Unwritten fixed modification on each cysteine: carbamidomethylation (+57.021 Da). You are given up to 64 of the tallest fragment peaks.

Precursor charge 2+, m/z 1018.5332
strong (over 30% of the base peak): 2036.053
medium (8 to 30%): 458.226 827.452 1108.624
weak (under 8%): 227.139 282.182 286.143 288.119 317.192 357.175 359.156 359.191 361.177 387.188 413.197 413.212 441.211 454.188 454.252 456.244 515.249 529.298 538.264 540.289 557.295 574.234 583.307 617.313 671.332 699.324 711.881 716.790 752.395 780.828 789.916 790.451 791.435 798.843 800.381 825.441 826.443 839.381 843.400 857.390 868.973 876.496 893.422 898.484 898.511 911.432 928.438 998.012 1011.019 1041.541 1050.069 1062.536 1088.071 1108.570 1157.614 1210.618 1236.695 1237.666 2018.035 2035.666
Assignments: 282.182 -> internal APL, 288.119 -> b3+, 317.192 -> y3+, 357.175 -> internal ADVA, 359.191 -> a4+, 387.188 -> b4+, 454.252 -> y4+, 458.226 -> b5+, 529.298 -> a6+, 557.295 -> b6+, 617.313 -> y5+, 671.332 -> b8+, 711.881 -> y14++, 789.916 -> y16++, 800.381 -> b9+, 825.441 -> y17++, 827.452 -> y7+, 839.381 -> b10-H2O+, 857.390 -> b10+, 898.484 -> y8+, 928.438 -> b11+, 1108.624 -> y10+, 1236.695 -> y12+, 2036.053 -> p+
Best match: TADVAVGGEGAPLAPIYHAAR - almost certain, 99%
Error: +1.6 ppm
Matched intensity: 73%
Organism: Caulobacter vibrioides
Neutral mass: 2035.052 Da

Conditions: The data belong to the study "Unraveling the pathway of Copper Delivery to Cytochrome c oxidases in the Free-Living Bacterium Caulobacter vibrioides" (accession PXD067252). The sample under study is from Caulobacter vibrioides NA1000. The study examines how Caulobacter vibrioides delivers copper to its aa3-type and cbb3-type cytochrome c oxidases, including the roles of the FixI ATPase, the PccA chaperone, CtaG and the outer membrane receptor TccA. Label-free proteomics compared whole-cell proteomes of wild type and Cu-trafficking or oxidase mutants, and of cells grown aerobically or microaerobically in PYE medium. The sample: strain: NA1000; material: whole cells. The protein sample was treated with trypsin for digestion. Instrument used: timsTOF Pro.